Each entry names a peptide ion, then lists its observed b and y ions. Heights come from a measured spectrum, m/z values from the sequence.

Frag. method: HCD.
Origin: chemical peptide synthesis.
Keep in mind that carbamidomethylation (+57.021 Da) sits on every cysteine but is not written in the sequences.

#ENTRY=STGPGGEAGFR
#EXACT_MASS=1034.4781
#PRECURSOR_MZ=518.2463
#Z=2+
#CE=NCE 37
m/z,relative abundance [%],Annotation
175.119,10,y1+
189.087,6,b2+
322.187,2,y2+
379.209,12,y3+
395.696,52,y8++
424.206,6,y9++
450.246,37,y4+
579.289,13,y5+
636.310,31,y6+
693.331,100,y7+
790.384,26,y8+
847.406,33,y9+
$$$$

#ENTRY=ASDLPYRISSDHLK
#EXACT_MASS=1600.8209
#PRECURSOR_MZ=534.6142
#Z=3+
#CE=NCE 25
m/z,relative abundance [%],Annotation
147.113,1,y1+
159.076,12,b2+
274.103,20,b3+
387.187,4,b4+
397.256,4,y3+
559.801,3,y9++
599.315,6,y5+
608.328,100,y10++
664.870,23,y11++
722.383,67,y12++
765.899,30,y13++
$$$$

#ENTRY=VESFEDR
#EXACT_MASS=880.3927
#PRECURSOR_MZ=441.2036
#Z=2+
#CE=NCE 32
m/z,relative abundance [%],Annotation
175.119,20,y1+
229.118,21,b2+
283.632,2,y4++
290.146,15,y2+
316.150,2,b3+
419.188,10,y3+
566.257,10,y4+
653.289,100,y5+
782.332,34,y6+
$$$$

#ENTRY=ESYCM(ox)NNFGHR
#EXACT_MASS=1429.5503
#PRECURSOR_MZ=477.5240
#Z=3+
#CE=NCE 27
m/z,relative abundance [%],Annotation
175.119,12,y1+
185.103,3,y3++
217.082,3,b2+
258.638,5,y4++
312.178,9,y2+
315.659,4,y5++
369.199,44,y3+
372.680,14,y6++
446.198,48,y7++
516.268,22,y4+
526.213,100,y8++
607.745,39,y9++
630.311,10,y5+
651.261,12,y10++
744.354,14,y6+
891.389,5,y7+
$$$$

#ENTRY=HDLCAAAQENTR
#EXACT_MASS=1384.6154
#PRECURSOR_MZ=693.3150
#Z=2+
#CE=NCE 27
m/z,relative abundance [%],Annotation
175.119,5,y1+
253.093,100,b2+
276.167,2,y2+
366.177,29,b3+
390.210,9,y3+
510.730,2,y9++
519.252,8,y4+
526.208,21,b4+
597.245,19,b5+
624.786,1,y11++
647.311,16,y5+
668.282,22,b6+
718.348,34,y6+
739.319,10,b7+
789.385,38,y7+
860.422,41,y8+
867.378,7,b8+
996.420,5,b9+
1020.453,60,y9+
1110.463,2,b10+
1133.537,89,y10+
1211.511,3,b11+
1248.564,55,y11+
$$$$

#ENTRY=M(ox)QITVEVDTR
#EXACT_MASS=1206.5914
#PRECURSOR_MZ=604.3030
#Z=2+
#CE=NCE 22
m/z,relative abundance [%],Annotation
175.119,2,y1+
276.101,68,b2+
276.167,33,y2+
389.185,62,b3+
391.194,11,y3+
589.301,7,b5+
619.305,36,y5+
718.373,27,y6+
817.412,3,b7+
819.421,100,y7+
932.505,56,y8+
1060.563,3,y9+
$$$$

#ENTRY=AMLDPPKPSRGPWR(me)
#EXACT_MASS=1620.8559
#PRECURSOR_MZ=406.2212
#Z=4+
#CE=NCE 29
m/z,relative abundance [%],Annotation
189.135,5,y1+
203.085,6,b2+
365.545,11,y9+++
397.896,99,y10+++
435.241,23,y7++
436.239,5,y11+++
499.288,7,y8++
517.614,1,y13+++
529.288,2,y4+
547.815,72,y9++
596.341,100,y10++
653.854,4,y11++
$$$$

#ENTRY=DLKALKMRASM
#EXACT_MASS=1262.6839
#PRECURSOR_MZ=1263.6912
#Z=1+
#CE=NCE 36
m/z,relative abundance [%],Annotation
357.213,9,b3+
428.250,36,b4+
464.229,9,y4+
541.334,22,b5+
595.269,11,y5+
669.429,7,b6+
723.364,8,y6+
800.470,14,b7+
836.448,6,y7+
907.485,6,y8+
956.571,23,b8+
1027.608,5,b9+
1035.580,5,y9+
1114.640,8,b10+
1148.664,100,y10+
$$$$

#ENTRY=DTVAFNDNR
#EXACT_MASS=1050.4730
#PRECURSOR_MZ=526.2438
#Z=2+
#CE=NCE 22
m/z,relative abundance [%],Annotation
217.082,21,b2+
289.162,6,y2+
316.150,25,b3+
333.154,3,y5++
368.672,2,y6++
387.187,21,b4+
404.189,4,y3+
418.206,28,y7++
468.730,2,y8++
518.232,27,y4+
534.256,4,b5+
665.300,66,y5+
736.337,100,y6+
835.406,25,y7+
$$$$